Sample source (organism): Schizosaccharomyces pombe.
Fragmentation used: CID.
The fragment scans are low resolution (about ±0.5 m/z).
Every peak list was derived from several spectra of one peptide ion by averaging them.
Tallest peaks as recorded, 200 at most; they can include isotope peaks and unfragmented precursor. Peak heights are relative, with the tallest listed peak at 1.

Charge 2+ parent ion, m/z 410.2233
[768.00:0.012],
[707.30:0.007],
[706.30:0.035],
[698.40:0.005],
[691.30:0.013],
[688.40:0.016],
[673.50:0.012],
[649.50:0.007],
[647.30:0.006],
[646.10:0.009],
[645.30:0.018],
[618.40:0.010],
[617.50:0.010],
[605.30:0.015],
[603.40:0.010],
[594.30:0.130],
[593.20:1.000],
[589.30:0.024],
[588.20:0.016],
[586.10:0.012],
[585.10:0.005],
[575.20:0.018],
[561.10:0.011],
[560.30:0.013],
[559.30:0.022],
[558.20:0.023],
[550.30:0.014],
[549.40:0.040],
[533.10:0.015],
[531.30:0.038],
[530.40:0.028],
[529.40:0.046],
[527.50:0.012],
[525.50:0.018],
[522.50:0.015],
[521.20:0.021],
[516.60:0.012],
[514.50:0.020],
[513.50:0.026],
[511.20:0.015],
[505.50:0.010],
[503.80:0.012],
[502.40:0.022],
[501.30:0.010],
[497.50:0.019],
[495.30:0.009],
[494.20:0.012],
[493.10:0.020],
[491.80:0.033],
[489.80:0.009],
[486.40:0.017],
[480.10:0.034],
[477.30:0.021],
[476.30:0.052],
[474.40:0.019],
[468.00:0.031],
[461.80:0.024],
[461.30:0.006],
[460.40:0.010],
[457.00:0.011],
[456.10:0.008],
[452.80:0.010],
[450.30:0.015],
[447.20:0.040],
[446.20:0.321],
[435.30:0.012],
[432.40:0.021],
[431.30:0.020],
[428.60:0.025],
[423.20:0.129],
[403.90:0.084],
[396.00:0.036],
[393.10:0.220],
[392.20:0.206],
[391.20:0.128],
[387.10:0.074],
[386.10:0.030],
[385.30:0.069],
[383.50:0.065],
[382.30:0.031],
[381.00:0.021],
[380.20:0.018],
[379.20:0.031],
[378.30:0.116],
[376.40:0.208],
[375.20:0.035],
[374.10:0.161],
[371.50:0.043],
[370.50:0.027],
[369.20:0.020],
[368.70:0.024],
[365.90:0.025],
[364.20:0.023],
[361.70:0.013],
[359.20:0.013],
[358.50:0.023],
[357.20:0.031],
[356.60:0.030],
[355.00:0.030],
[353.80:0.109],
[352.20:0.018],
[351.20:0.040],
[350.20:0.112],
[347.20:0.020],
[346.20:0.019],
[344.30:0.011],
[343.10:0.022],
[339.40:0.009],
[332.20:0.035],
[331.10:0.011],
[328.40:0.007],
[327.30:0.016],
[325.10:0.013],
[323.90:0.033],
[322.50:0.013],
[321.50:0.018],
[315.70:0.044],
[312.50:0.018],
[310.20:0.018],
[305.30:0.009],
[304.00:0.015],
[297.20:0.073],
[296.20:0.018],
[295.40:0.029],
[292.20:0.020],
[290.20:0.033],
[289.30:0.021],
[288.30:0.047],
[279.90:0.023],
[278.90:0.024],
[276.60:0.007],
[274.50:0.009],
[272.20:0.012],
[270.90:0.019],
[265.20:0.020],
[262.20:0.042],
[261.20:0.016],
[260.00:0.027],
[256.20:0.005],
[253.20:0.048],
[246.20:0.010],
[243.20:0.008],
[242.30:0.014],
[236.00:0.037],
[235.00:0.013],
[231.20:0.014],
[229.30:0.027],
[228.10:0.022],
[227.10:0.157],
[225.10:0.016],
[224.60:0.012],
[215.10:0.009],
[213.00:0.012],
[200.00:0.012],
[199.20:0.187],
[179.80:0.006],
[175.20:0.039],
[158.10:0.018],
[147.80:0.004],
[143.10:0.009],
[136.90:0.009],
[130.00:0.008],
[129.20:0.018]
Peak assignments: 175.20: y_1; 199.20: a_2; 227.10: b_2; 290.20: y_2; 353.80: y_6++; 374.10: b_3; 375.20: b_3 isotope; 431.30: b_4; 446.20: y_4; 447.20: y_4 isotope; 593.20: y_5; 594.30: y_5 isotope; 706.30: y_6; 707.30: y_6 isotope
Match: IIM(ox)GVDR
Probability correct: 99%
Other possibilities: none
Modifications: oxidation on M3 | Formula: C34H62N10O11S | Calculated mass: 818.4320 Da | Share of listed intensity explained: 36% | Species: Schizosaccharomyces pombe